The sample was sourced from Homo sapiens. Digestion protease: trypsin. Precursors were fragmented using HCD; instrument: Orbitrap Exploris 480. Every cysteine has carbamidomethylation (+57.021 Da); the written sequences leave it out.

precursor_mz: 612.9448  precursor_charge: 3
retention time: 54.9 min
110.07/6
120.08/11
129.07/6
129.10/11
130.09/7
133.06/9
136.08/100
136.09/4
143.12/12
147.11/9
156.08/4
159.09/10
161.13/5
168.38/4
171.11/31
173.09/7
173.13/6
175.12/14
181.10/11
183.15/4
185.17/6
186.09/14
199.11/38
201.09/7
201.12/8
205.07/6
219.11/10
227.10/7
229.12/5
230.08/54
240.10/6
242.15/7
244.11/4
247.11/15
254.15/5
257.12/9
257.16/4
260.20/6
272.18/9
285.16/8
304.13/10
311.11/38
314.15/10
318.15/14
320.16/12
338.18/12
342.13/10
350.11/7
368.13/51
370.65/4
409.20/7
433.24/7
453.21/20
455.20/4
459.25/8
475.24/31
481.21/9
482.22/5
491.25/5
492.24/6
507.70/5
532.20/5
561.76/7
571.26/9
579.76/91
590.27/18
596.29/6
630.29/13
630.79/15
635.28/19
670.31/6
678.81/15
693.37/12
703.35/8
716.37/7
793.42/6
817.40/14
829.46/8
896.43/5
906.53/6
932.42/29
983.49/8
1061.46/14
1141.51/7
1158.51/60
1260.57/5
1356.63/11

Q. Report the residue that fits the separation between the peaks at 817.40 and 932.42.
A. Observed 115.02, residue mass 115.03, matched to aspartate (D).

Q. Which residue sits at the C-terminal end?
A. Arginine [R].

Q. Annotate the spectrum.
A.
175.12 y1 +R
338.18 y2 +Y
475.24 y3 +H
590.27 y4 +D
703.35 y5 +L
817.40 y6 +N
409.20 y6++
932.42 y7 +D
1061.46 y8 +E
1158.51 y9 +P
579.76 y9++
630.29 y10++ +T
1356.63 y11 +P
678.81 y11++
311.11 b2 +YM(ox)
368.13 b3 +G
481.21 b4 +L
1141.51 y9-NH3
247.11 b2-CH4SO
304.13 b3-CH4SO
350.11 b3-H2O
143.12 GL-CO internal
171.11 GL internal
181.10 PT-H2O internal
199.11 PT internal
201.12 LD-CO internal
205.07 M(ox)G internal
227.10 PE internal
229.12 LD internal
318.15 M(ox)GL internal
342.13 PED internal
110.07 immonium H
136.08 immonium Y
630.79 y10++ isotope

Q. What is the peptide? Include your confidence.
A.
- YM(ox)GLPTPEDNLDHYR, probability 99%

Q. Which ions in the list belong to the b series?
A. b2, b3 and b4.

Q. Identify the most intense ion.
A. The ion immonium Y gives the peak at m/z 136.08; it corresponds to the immonium ion of tyrosine.